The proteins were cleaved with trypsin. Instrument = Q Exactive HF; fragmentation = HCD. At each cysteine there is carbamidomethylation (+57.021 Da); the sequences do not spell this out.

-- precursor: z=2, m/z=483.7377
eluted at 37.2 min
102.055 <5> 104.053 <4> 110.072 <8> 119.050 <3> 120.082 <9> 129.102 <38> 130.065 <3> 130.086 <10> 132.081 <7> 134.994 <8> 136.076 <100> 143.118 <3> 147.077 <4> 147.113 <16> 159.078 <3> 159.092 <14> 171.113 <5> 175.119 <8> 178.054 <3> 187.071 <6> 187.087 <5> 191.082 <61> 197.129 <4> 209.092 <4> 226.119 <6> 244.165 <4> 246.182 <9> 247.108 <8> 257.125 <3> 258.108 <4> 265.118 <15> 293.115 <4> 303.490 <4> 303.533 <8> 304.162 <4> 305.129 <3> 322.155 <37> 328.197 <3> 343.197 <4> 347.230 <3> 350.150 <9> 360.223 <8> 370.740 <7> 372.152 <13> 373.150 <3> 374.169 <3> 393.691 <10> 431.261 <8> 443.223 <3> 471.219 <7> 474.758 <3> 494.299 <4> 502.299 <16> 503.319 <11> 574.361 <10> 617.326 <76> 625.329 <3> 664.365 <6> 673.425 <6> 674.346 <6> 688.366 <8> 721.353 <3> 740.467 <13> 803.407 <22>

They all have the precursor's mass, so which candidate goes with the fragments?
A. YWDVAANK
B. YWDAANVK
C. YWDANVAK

Choice B (YWDAANVK). Ion types: b and y; matched: 5 for A, 8 for B and 6 for C.

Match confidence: almost certain, 99%
Explained peaks:
* 129.102 = y1-H2O
* 130.086 = y1-NH3
* 136.076 = imm Y
* 147.113 = y1
* 159.078 = internal DA-CO
* 159.092 = imm W
* 187.071 = internal DA
* 246.182 = y2
* 257.125 = internal AAN
* 258.108 = internal DAA
* 322.155 = a2
* 343.197 = y3-NH3
* 350.150 = b2
* 360.223 = y3
* 372.152 = internal DAAN
* 373.150 = internal WDA
* 393.691 = y7-NH3++
* 431.261 = y4
* 502.299 = y5
* 617.326 = y6
* 803.407 = y7